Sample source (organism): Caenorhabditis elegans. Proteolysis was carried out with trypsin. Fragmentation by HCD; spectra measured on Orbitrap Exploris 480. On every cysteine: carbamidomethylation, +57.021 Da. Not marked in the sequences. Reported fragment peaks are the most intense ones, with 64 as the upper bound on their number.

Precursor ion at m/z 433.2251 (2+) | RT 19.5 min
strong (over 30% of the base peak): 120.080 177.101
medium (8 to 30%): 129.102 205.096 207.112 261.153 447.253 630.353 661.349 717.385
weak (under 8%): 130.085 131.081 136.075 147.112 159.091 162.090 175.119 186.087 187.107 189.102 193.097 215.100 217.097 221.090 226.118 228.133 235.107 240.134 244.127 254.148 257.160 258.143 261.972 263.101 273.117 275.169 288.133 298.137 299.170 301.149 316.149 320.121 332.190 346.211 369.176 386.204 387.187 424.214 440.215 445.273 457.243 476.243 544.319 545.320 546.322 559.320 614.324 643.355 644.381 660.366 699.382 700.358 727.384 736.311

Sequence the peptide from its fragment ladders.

The 2+ precursor at m/z 433.2251 corresponds to a neutral mass of 864.436 Da.

Starting from water plus a proton (19.018), the y series reads from the C-terminus:
y1 147.112: +128.094 = K
y2 275.169: +128.057 = Q
y3 346.211: +71.042 = A
y4 447.253: +101.042 = T
y5 546.322: +99.069 = V
y6 661.349: +115.027 = D
Beyond the last y ion, up to the whole peptide (MH+): 204.09 = possibly F + G

Start at 1.007 (a proton) and follow the b series from the N-terminus:
b2 205.096: +204.089 = possibly F + G
b3 320.121: +115.025 = D

What the steps support is <204.089>DVTAQK; they leave the rest open.

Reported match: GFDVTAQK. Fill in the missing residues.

- GF: calculated 204.090, observed 204.089
The whole peptide comes to 864.434 Da, against 864.436 measured.

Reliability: near certain, 99%
Assigned peaks: 147.11 [y1] | 275.17 [y2] | 346.21 [y3] | 447.25 [y4] | 546.32 [y5] | 661.35 [y6] | 205.10 [b2] | 320.12 [b3] | 129.10 [y1-H2O] | 130.09 [y1-NH3] | 257.16 [y2-H2O] | 258.14 [y2-NH3] | 177.10 [a2] | 424.21 [precursor-H2O++] | 187.11 [DV-CO internal] | 215.10 [DV internal] | 235.11 [FD-CO internal] | 263.10 [FD internal] | 298.14 [DVT-H2O internal] | 301.15 [TAQ internal] | 316.15 [DVT internal] | 387.19 [DVTA internal] | 120.08 [F immonium]